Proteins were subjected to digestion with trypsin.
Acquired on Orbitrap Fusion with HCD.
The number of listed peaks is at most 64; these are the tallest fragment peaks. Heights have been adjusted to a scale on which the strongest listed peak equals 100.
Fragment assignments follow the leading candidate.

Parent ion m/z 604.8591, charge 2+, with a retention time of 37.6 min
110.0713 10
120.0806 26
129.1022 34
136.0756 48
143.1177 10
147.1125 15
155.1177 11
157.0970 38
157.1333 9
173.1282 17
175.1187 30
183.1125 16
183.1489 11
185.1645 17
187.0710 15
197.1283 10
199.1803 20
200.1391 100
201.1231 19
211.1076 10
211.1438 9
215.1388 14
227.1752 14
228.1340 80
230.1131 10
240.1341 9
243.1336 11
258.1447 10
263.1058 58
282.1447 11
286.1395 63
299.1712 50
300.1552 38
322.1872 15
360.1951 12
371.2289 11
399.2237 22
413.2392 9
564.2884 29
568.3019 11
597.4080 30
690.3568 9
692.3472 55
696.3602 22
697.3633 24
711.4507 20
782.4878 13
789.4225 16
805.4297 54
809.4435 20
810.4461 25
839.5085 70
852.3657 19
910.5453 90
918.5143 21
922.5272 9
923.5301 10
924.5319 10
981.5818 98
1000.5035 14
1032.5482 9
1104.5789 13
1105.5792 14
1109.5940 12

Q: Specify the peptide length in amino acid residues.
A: A total of 12 residues.

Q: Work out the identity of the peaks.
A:
  200.14 a_2
  981.58 y_10
  910.55 y_9
  228.13 b_2
  839.51 y_8
  299.17 b_3
  175.12 y_1
  597.41 y_5
  711.45 y_6
  782.49 y_7
  183.15 int(PI-CO)
  282.14 b_3-NH3
  211.11 b_2-NH3
  211.14 int(PI)

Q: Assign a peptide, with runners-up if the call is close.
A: NLAAGANPIVLR (confidence 99%)

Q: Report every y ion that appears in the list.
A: y1, y5, y6, y7, y8, y9 and y10.

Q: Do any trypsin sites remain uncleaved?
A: Missed cleavages: none.

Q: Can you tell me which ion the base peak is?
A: The annotation at m/z 200.1391 is a_2, which stands for the first 2 residues (NL), charge 1+, minus CO.